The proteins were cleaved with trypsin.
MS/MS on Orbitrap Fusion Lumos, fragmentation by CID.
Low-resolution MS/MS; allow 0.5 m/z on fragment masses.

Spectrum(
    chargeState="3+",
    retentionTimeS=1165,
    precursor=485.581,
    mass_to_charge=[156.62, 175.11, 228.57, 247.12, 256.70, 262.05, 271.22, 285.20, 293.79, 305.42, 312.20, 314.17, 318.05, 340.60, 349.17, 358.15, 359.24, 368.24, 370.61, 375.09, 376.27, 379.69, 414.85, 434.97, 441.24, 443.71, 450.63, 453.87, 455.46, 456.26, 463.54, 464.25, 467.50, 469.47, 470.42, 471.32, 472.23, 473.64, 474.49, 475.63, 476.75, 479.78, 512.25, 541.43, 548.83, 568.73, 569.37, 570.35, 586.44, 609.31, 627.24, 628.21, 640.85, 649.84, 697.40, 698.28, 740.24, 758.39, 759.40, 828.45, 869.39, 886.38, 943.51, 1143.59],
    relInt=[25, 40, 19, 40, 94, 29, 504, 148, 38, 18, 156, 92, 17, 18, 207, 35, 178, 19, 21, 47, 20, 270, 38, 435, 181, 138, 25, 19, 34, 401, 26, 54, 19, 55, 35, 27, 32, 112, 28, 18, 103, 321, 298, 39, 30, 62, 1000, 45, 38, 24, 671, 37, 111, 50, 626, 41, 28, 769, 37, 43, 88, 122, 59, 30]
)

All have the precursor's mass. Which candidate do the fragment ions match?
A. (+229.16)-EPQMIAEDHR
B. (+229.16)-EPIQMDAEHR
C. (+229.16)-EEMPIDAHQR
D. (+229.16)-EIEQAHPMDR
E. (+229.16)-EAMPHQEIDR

(+229.16)-EPIQMDAEHR, candidate B.

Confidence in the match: firm
Ion assignments: 156.62 y2^2, 175.11 y1, 256.70 y4^2, 285.20 b3^2, 312.20 y2, 314.17 y5^2, 349.17 b4^2, 359.24 b1, 379.69 y6^2, 414.85 b5^2, 441.24 y3, 443.71 y7^2, 456.26 b2, 472.23 b6^2, 479.78 precursor-H2O^3, 512.25 y4, 541.43 a3, 548.83 y9^2, 569.37 b3, 570.35 b3+i, 609.31 y5-H2O, 627.24 y5, 628.21 y5+i, 640.85 b9^2, 697.40 b4, 698.28 b4+i, 758.39 y6, 759.40 y6+i, 828.45 b5, 869.39 y7-NH3, 886.38 y7, 943.51 b6, 1143.59 b8